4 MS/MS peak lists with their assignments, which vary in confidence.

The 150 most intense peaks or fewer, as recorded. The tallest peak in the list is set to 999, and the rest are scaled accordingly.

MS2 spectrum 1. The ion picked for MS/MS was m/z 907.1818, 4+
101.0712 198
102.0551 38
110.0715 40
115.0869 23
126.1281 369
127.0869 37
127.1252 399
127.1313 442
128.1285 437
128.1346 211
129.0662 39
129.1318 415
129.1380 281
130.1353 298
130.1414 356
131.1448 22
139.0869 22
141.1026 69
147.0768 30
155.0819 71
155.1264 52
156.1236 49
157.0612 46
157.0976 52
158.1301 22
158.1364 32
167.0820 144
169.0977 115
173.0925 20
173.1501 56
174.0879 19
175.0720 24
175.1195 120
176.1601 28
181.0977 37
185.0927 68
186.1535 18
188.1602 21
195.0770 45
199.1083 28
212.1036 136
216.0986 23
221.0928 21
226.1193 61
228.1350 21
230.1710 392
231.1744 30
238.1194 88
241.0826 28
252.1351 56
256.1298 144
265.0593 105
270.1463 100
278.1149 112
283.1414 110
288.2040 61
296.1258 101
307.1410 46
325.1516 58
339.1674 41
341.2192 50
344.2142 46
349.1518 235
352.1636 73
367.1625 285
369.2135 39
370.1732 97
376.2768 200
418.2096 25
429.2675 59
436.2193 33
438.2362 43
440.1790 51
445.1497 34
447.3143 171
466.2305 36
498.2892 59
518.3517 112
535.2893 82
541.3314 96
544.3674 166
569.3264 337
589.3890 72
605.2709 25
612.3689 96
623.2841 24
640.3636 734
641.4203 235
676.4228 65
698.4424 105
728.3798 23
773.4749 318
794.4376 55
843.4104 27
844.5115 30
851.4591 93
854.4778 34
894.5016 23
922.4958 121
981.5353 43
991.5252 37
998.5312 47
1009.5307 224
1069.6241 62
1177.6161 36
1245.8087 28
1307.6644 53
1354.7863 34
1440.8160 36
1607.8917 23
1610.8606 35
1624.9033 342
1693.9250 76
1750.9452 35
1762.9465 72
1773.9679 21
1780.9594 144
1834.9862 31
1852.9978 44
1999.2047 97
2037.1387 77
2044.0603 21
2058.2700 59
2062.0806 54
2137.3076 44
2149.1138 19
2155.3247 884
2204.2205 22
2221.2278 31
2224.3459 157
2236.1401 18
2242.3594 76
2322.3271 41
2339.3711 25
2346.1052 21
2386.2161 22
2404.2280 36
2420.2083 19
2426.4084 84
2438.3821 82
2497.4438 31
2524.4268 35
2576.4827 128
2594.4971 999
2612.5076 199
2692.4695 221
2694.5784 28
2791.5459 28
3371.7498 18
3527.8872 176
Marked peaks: 376.2768 = y1 +K(tmt), 447.3143 = y2 +A, 518.3517 = y3 +A, 589.3890 = y4 +A, 676.4228 = y5 +S, 773.4749 = y6 +P, 844.5115 = y7 +A, 1069.6241 = y10 +PGA, 1440.8160 = y14, 1624.9033 = y16 +PS, 344.2142 = b2 +(tmt)-GG, 498.2892 = b4 +PG, 569.3264 = b5 +A, 640.3636 = b6 +A, 794.4376 = b8 +PG, 851.4591 = b9 +G, 922.4958 = b10 +A, 1009.5307 = b11 +S, 1177.6161 = b13 +PA, 1693.9250 = y17-H3PO4, 1780.9594 = y18-H3PO4, 991.5252 = b11-H2O, 541.3314 = a5, 612.3689 = a6, 894.5016 = a10, 981.5353 = a11, 212.1036 = int(GPG), 216.0986 = int(GAS), 226.1193 = int(PGA), 238.1194 = int(ASP-H2O), 256.1298 = int(ASP), 283.1414 = int(GPGA), 370.1732 = int(PGGAS), 230.1710 = intact tag, 126.1281 = reporter ion, 127.1252 = reporter ion, 127.1313 = reporter ion, 128.1285 = reporter ion, 128.1346 = reporter ion, 129.1318 = reporter ion, 129.1380 = reporter ion, 130.1353 = reporter ion, 130.1414 = reporter ion, 131.1448 = reporter ion, 231.1744 = intact tag iso1
Candidates, best first:
* (tmt)-GGPGAAPGGASPASS(ph)SSAASS(ph)PSSGRAPGAAPSAAAK(tmt) | doubtful
* (tmt)-GGPGAAPGGASPAS(ph)SSSAASS(ph)PSSGRAPGAAPSAAAK(tmt) | doubtful
* (tmt)-GGPGAAPGGASPASSSS(ph)AASS(ph)PSSGRAPGAAPSAAAK(tmt) | doubtful
* (tmt)-GGPGAAPGGASPASSS(ph)SAASS(ph)PSSGRAPGAAPSAAAK(tmt) | doubtful
Positional isomers that this scan does not fully resolve.

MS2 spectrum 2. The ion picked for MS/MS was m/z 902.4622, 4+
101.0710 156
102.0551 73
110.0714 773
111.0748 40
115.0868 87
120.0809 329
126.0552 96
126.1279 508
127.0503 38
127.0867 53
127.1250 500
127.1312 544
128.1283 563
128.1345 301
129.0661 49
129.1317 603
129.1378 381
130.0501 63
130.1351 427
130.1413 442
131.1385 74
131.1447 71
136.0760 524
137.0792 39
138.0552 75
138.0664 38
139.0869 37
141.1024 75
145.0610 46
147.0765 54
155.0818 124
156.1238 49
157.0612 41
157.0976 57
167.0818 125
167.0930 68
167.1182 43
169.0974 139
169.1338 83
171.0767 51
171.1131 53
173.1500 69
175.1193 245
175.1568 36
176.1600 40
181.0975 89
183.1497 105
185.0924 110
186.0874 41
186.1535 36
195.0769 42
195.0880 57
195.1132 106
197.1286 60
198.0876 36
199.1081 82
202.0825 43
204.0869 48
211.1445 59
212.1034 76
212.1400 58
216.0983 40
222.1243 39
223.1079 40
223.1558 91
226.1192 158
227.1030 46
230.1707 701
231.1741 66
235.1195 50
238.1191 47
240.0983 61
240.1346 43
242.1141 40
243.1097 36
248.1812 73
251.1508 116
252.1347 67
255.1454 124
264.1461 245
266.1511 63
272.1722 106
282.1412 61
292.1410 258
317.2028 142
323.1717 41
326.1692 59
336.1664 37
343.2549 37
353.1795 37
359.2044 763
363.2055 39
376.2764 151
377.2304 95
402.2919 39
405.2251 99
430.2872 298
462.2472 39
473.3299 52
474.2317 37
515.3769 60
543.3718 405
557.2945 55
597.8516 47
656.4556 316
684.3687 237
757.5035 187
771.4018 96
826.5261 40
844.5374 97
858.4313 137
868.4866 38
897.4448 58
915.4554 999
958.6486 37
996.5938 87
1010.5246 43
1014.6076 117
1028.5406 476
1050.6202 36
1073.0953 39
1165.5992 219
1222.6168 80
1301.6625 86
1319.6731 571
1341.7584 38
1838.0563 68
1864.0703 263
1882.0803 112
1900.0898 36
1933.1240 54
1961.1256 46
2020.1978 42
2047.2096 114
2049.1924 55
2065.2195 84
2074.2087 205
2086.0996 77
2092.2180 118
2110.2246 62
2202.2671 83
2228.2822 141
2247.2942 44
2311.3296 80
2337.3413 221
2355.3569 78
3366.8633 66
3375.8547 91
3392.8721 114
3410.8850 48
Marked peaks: 175.1193 = y1 +R, 272.1722 = y2 +P, 359.2044 = y3 +S, 474.2317 = y4 +D, 684.3687 = y6 +PL, 771.4018 = y7 +S, 858.4313 = y8 +S, 915.4554 = y9 +G, 1028.5406 = y10 +L, 1165.5992 = y11 +H, 1222.6168 = y12 +G, 1319.6731 = y13 +P, 317.2028 = b1 +(tmt)-S, 430.2872 = b2 +L, 543.3718 = b3 +I, 656.4556 = b4 +L, 757.5035 = b5 +T, 844.5374 = b6 +S, 255.1454 = y2-NH3, 897.4448 = y9-H2O, 1010.5246 = y10-H2O, 1301.6625 = y13-H2O, 2086.0996 = y20-H3PO4, 826.5261 = b6-H2O, 1014.6076 = b8-H3PO4, 402.2919 = a2, 515.3769 = a3, 127.0503 = int(GS-H2O), 127.0867 = int(PG-CO), 145.0610 = int(GS), 155.0818 = int(PG), 157.0976 = int(SP-CO), 167.0818 = int(SP-H2O), 167.0930 = int(GH-CO), 171.1131 = int(LG), 181.0975 = int(PT-H2O), 183.1497 = int(LP-CO), 185.0924 = int(SP), 195.0880 = int(GH), 199.1081 = int(PT), 211.1445 = int(LP), 223.1558 = int(HL-CO), 235.1195 = int(PH), 251.1508 = int(HL), 292.1410 = int(PGH), 326.1692 = int(PLD), 405.2251 = int(LPGH), 462.2472 = int(PGHLG), 110.0714 = Imm-H, 230.1707 = intact tag, 126.1279 = reporter ion, 127.1250 = reporter ion, 127.1312 = reporter ion, 128.1283 = reporter ion, 128.1345 = reporter ion, 129.1317 = reporter ion, 129.1378 = reporter ion, 130.1351 = reporter ion, 130.1413 = reporter ion, 131.1385 = reporter ion, 131.1447 = reporter ion, 111.0748 = Imm-H iso1, 231.1741 = intact tag iso1
Candidates, best first:
* (tmt)-SLILTSTS(ph)PTLPRPHS(ph)PLPGHLGSSPLDSPR | leaning
* (tmt)-SLILTST(ph)SPTLPRPHS(ph)PLPGHLGSSPLDSPR | doubtful
* (tmt)-SLILTSTSPT(ph)LPRPHS(ph)PLPGHLGSSPLDSPR | doubtful
Positional isomers that this scan does not fully resolve.

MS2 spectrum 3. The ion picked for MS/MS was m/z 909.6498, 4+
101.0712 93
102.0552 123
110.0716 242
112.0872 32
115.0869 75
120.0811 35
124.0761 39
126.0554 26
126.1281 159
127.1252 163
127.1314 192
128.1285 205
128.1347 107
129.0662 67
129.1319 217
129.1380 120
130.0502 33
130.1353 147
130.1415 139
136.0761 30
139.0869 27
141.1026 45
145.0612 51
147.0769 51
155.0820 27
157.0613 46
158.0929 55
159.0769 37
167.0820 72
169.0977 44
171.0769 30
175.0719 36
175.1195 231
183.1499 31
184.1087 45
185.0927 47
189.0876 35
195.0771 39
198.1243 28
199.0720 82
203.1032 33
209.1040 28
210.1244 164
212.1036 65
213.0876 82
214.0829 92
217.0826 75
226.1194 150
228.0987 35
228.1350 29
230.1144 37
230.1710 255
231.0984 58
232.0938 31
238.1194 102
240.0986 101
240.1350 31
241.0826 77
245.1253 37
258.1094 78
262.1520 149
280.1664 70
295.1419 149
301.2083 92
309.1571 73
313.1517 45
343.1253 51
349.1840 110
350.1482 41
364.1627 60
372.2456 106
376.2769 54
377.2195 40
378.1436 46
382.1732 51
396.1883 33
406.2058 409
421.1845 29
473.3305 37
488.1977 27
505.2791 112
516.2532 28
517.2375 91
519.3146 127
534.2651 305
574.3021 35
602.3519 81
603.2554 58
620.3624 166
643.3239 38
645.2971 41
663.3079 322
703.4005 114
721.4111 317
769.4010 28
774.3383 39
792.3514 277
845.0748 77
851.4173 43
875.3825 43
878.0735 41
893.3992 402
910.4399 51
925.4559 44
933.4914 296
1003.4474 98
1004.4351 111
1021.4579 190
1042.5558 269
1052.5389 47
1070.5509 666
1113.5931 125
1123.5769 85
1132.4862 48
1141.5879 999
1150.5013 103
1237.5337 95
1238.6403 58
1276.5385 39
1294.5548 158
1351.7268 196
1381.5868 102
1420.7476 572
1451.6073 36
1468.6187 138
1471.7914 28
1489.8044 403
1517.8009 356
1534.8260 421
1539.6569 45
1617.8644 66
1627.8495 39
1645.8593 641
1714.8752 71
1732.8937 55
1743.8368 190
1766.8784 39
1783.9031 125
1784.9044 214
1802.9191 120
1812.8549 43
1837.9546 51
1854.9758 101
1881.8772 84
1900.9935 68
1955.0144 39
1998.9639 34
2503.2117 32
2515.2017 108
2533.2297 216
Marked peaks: 175.1195 = y1 +R, 262.1520 = y2 +S, 349.1840 = y3 +S, 406.2058 = y4 +G, 534.2651 = y5 +Q, 663.3079 = y6 +E, 792.3514 = y7 +E, 893.3992 = y8 +T, 1021.4579 = y9 +Q, 1150.5013 = y10 +E, 1237.5337 = y11 +S, 1294.5548 = y12 +G, 1381.5868 = y13 +S, 1468.6187 = y14 +S, 1539.6569 = y15 +A, 301.2083 = b1 +(tmt)-A, 372.2456 = b2 +A, 519.3146 = b3 +F, 620.3624 = b4 +T, 721.4111 = b5 +T, 933.4914 = b7 +PD, 1070.5509 = b8 +H, 1141.5879 = b9 +A, 1238.6403 = b10 +P, 1351.7268 = b11 +L, 1743.8368 = b14 +S(ph)PQ, 158.0929 = y1-NH3, 245.1253 = y2-NH3, 516.2532 = y5-H2O, 517.2375 = y5-NH3, 645.2971 = y6-H2O, 774.3383 = y7-H2O, 875.3825 = y8-H2O, 1003.4474 = y9-H2O, 1004.4351 = y9-NH3, 1132.4862 = y10-H2O, 1276.5385 = y12-H2O, 602.3519 = b4-H2O, 703.4005 = b5-H2O, 1052.5389 = b8-H2O, 1123.5769 = b9-H2O, 1420.7476 = b12-H3PO4, 1517.8009 = b13-H3PO4, 1645.8593 = b14-H3PO4, 1732.8937 = b15-H3PO4, 1812.8549 = b15-H2O, 1998.9639 = b17-H3PO4, 1042.5558 = a8, 1113.5931 = a9, 141.1026 = int(AP-CO), 145.0612 = int(SG), 147.0769 = int(SS-CO), 157.0613 = int(SS-H2O), 159.0769 = int(AS), 169.0977 = int(AP), 175.0719 = int(SS), 185.0927 = int(PD-CO), 189.0876 = int(SE-CO), 198.1243 = int(PQ-CO), 199.0720 = int(SE-H2O), 203.1032 = int(TT), 209.1040 = int(HA), 212.1036 = int(QT-H2O), 213.0876 = int(PD), 214.0829 = int(SSG-H2O), 217.0826 = int(SE), 226.1194 = int(PQ), 230.1144 = int(QT), 231.0984 = int(TE), 232.0938 = int(SSG), 240.0986 = int(EQ-H2O), 258.1094 = int(EQ), 295.1419 = int(PQS-H2O), 313.1517 = int(PQS), 350.1482 = int(PDH), 378.1436 = int(PLS(ph)), 421.1845 = int(PDHA), 488.1977 = int(EQTE), 603.2554 = int(PLS(ph)PQ), 101.0712 = Imm-Q, 102.0552 = Imm-E, 110.0716 = Imm-H, 112.0872 = Imm-R-NH3, 120.0811 = Imm-F, 230.1710 = intact tag, 126.1281 = reporter ion, 127.1252 = reporter ion, 127.1314 = reporter ion, 128.1285 = reporter ion, 128.1347 = reporter ion, 129.1319 = reporter ion, 129.1380 = reporter ion, 130.1353 = reporter ion, 130.1415 = reporter ion
Candidates, best first:
* (tmt)-AAFTTPDHAPLS(ph)PQSS(ph)VASSGSEQTEEQGSSR | leaning
* (tmt)-AAFTTPDHAPLS(ph)PQS(ph)SVASSGSEQTEEQGSSR | doubtful
Positional isomers that this scan does not fully resolve.

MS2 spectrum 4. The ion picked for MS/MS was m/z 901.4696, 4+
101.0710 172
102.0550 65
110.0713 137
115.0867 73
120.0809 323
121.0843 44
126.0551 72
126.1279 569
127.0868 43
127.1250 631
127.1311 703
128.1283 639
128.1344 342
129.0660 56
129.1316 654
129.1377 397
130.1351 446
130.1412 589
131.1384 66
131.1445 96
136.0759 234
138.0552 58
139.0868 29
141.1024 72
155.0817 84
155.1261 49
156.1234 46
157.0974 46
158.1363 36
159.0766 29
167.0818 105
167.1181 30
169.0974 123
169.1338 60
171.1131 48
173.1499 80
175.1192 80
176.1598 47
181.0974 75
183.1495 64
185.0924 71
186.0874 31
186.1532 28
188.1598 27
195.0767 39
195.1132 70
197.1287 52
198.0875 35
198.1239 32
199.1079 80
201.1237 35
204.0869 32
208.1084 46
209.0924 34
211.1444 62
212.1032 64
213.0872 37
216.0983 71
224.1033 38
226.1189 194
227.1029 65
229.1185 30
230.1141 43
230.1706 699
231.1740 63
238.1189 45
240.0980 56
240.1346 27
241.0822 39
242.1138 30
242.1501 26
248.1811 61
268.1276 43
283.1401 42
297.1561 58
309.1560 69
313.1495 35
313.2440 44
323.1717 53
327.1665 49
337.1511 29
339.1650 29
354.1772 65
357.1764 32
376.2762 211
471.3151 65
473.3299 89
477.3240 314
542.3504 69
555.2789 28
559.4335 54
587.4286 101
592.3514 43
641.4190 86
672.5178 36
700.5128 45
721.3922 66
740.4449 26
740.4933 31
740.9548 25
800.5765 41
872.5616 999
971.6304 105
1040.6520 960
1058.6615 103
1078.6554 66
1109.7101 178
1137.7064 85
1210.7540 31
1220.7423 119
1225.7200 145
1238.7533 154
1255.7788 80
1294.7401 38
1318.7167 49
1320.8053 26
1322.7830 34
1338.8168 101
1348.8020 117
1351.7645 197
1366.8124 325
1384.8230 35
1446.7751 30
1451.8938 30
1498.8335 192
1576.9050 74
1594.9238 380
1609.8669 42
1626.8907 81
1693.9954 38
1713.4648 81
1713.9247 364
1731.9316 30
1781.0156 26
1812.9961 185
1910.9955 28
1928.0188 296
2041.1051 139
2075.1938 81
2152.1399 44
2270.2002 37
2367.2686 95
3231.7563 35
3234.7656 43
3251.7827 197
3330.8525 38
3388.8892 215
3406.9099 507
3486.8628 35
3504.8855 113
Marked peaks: 376.2762 = y1 +K(tmt), 477.3240 = y2 +T, 592.3514 = y3 +D, 721.3922 = y4 +E, 1078.6554 = y5 +K(tmt), 1225.7200 = y6 +F, 587.4286 = b1 +(tmt)-K(tmt), 700.5128 = b2 +L, 872.5616 = b4 +GD, 971.6304 = b5 +V, 1294.7401 = y7-H3PO4, 1351.7645 = y8-H3PO4, 1498.8335 = y9-H3PO4, 1626.8907 = y10-H3PO4, 1713.9247 = y11-H3PO4, 1812.9961 = y12-H3PO4, 1928.0188 = y13-H3PO4, 2041.1051 = y14-H3PO4, 2270.2002 = y16-H3PO4, 2367.2686 = y17-H3PO4, 1040.6520 = b6-H3PO4, 1137.7064 = b7-H3PO4, 1238.7533 = b8-H3PO4, 1318.7167 = b8-H2O, 1366.8124 = b9-H3PO4, 1446.7751 = b9-H2O, 740.4449 = b10-H3PO4++, 1594.9238 = b11-H3PO4, 1693.9954 = b12-H3PO4, 1781.0156 = b13-H3PO4, 559.4335 = a1, 672.5178 = a2, 171.1131 = int(LG), 181.0974 = int(PT-H2O), 198.0875 = int(SQ-H2O), 199.1079 = int(PT), 201.1237 = int(ID-CO), 212.1032 = int(TQ-H2O), 216.0983 = int(SQ), 229.1185 = int(ID), 230.1141 = int(TQ), 242.1501 = int(QI), 309.1560 = int(PTQ-H2O), 327.1665 = int(PTQ), 357.1764 = int(QID), 555.2789 = int(PTQID), 101.0710 = Imm-Q, 102.0550 = Imm-E, 120.0809 = Imm-F, 230.1706 = intact tag, 126.1279 = reporter ion, 127.1250 = reporter ion, 127.1311 = reporter ion, 128.1283 = reporter ion, 128.1344 = reporter ion, 129.1316 = reporter ion, 129.1377 = reporter ion, 130.1351 = reporter ion, 130.1412 = reporter ion, 131.1384 = reporter ion, 131.1445 = reporter ion, 121.0843 = Imm-F iso1, 231.1740 = intact tag iso1
Candidates, best first:
* (tmt)-K(tmt)LGDVS(ph)PTQIDVSQFGS(ph)FK(tmt)EDTK(tmt) | fairly confident
* (tmt)-K(tmt)LGDVSPT(ph)QIDVSQFGS(ph)FK(tmt)EDTK(tmt) | doubtful
Positional isomers that this scan does not fully resolve.
Modified residues: a TMT 6/10/11-plex tag on the N-terminus, a TMT 6/10/11-plex tag on K1, phosphorylation on S6, phosphorylation on S17, a TMT 6/10/11-plex tag on K19 and a TMT 6/10/11-plex tag on K23

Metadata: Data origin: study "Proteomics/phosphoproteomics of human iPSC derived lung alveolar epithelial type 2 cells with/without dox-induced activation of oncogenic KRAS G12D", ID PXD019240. The specimen is from Homo sapiens. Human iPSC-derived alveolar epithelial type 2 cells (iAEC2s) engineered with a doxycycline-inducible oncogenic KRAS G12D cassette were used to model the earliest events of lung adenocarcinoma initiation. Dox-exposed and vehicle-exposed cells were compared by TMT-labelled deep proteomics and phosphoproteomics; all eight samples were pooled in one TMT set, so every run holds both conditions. Sample details: strain: iPSC line with NKX2-1 GFP and SFTPC tdTomato reporters; material: iPSC-derived alveolar epithelial type 2 cells; genotype: doxycycline-inducible KRAS G12D in AAVS1; extract: phosphopeptide enrichment; tmt mix: doxycycline vs vehicle. The digestion used trypsin. Mass spectrometer used: Q Exactive HF-X. The peak lists were processed by MaxQuant, which moves fragments of known charge to their 1+ m/z.